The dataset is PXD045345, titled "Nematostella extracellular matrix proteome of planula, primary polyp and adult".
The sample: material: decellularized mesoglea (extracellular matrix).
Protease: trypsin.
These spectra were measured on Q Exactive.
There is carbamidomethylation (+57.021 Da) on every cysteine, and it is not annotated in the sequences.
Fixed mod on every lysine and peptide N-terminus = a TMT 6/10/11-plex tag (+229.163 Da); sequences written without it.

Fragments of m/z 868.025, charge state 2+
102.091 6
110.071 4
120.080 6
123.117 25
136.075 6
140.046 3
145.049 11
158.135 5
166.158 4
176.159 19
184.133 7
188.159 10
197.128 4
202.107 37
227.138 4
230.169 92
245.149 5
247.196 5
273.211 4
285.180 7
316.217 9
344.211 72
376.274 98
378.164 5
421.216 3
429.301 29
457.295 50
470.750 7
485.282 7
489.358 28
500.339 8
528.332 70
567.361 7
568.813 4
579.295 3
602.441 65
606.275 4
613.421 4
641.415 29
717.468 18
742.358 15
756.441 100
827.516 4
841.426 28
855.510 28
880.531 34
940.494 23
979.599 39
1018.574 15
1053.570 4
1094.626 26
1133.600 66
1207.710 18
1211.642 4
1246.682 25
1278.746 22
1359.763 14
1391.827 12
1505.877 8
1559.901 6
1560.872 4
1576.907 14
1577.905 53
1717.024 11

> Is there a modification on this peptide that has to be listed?
Negative.

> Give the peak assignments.
136.075 imm(Y) | 230.169 intact tag | 316.217 a1 | 344.211 b1 | 376.274 y1 | 378.164 int. DVY | 429.301 a2 | 457.295 b2 | 489.358 y2 | 500.339 a3 | 528.332 b3 | 602.441 y3 | 613.421 a4 | 641.415 b4 | 717.468 y4 | 756.441 b5 | 827.516 a6 | 855.510 b6 | 880.531 y5 | 979.599 y6 | 1018.574 b7 | 1094.626 y7 | 1133.600 b8 | 1207.710 y8 | 1246.682 b9 | 1278.746 y9 | 1359.763 b10 | 1391.827 y10

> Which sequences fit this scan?
NLALDVYDLIK (confidence 0.99)

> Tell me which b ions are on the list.
b1, b2, b3, b4, b5, b6, b7, b8, b9 and b10.